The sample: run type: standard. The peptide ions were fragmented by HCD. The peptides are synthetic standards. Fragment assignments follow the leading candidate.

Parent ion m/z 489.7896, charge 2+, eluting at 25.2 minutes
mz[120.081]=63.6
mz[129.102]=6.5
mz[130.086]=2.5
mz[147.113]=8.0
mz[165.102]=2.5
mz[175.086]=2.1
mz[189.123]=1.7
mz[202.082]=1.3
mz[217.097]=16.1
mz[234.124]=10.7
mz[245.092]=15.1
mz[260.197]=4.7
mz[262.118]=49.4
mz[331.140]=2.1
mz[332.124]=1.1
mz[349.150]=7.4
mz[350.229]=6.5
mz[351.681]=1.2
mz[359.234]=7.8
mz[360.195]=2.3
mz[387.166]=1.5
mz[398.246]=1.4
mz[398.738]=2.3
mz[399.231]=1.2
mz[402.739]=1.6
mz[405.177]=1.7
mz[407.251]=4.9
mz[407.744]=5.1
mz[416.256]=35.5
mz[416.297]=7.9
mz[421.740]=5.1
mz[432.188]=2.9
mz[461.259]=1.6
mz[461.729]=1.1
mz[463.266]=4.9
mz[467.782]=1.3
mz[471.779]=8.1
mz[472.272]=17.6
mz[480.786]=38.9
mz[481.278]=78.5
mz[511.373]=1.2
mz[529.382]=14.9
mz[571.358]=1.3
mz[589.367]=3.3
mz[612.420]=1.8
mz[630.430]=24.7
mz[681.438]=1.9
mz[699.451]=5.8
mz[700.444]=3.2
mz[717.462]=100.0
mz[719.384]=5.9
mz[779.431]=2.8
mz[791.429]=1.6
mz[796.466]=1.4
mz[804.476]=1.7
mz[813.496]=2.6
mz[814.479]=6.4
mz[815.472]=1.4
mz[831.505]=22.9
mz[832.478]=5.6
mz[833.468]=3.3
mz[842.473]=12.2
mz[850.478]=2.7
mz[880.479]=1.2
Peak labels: 120.08 imm(F); 129.10 y1-H2O+; 130.09 y1-NH3+; 147.11 y1+; 202.08 NS internal; 234.12 a2+; 245.09 b2-NH3+; 260.20 y2+; 262.12 b2+; 331.14 b3-H2O+; 332.12 b3-NH3+; 349.15 b3+; 350.23 y6-H2O++; 351.68 b6-NH3++; 359.23 y6++; 360.20 b6++; 407.25 y7-H2O++; 407.74 y7-NH3++; 416.26 y7++; 416.30 y3+; 432.19 b4-H2O+; 480.79 precursor-H2O++; 481.28 precursor-NH3++; 511.37 y4-H2O+; 529.38 y4+; 612.42 y5-H2O+; 630.43 y5+; 699.45 y6-H2O+; 717.46 y6+; 719.38 b6+; 813.50 y7-H2O+; 814.48 y7-NH3+; 831.51 y7+
Interpretation: FNSTLRLK, near certain, 99%
Formula: C44H75N13O12
Monoisotopic mass: 977.5658 Da
Precursor error: -1.2 ppm
Matched intensity: 83%
Bond coverage: 7 of 7
Precursor neutral mass: 977.565 Da